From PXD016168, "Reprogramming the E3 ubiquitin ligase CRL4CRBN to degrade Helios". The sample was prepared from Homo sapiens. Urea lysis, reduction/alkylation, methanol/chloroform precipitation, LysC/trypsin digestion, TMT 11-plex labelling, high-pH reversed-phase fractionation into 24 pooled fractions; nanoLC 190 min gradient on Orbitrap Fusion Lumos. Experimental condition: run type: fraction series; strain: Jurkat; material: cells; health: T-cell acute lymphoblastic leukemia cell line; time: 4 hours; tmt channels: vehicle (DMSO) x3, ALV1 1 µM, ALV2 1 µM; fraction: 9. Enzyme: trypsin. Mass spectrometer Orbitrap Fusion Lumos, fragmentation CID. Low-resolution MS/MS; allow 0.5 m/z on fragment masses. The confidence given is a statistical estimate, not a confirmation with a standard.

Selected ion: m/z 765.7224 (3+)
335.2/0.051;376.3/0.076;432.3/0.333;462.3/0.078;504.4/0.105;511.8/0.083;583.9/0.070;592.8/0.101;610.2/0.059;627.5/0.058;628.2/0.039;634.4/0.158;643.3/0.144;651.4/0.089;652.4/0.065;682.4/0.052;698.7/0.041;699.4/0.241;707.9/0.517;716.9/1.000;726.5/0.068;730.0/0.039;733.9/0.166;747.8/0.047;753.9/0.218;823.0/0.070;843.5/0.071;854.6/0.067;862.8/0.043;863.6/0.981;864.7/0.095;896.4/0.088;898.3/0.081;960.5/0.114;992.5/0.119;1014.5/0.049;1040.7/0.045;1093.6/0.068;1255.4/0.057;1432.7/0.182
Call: (+229.16)-HSLN(+0.98)SSSASTTEPDFQK(+229.16)
Certainty: very likely, 90%
PTMs: a TMT 6/10/11-plex tag on the N-terminus, deamidation on N4 and a TMT 6/10/11-plex tag on K17
Molecular formula: C92[13C]8H157N23[15N]2O36
Calculated mass: 2294.1432 Da
Precursor mass error: +0.9 ppm
Interpreted peaks: y1 376.3 | y5(2+) 432.3 | y2 504.4 | b10-H2O(2+) 592.8 | y3-NH3 634.4 | b11-H2O(2+) 643.3 | y3 651.4 | b4 682.4 | b12-H2O(2+) 707.9 | b12(2+) 716.9 | b14(2+) 823.0 | y5 863.6 | y5 iso1 864.7 | b15(2+) 896.4 | b16(2+) 960.5 | y6 992.5 | b8 1014.5 | y7 1093.6 | b12 1432.7